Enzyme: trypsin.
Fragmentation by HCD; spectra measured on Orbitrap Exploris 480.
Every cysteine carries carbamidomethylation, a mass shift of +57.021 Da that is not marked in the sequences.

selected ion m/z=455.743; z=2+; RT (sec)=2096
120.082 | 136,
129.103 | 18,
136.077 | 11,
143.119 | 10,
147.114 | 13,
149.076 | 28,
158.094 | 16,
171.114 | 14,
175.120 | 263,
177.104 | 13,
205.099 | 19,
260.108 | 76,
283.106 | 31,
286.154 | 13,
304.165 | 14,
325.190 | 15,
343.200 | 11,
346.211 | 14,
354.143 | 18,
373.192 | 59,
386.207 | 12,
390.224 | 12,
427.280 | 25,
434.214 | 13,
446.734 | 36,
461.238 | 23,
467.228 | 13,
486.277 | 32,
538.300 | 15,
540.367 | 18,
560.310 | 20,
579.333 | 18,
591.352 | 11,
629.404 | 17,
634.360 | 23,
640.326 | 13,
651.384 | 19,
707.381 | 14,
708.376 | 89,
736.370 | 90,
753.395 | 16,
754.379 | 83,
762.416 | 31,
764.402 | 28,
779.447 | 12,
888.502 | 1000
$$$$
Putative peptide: MQILVER with a sodium ion in place of a proton (+21.982 Da) (unlocalised), probability 90%
Peak assignments:
ion	m/z
y(1)+	175.120
y(4)+	538.300
y(5)+	651.384
y(6)+	779.447
y(6)++	390.224
b(2)+	260.108
b(3)+	373.192
b(4)+	486.277
b(6)+	736.370
y(1)-NH3+	158.094
y(5)-NH3+	634.360
y(6)-NH3+	762.416
a(6)+	708.376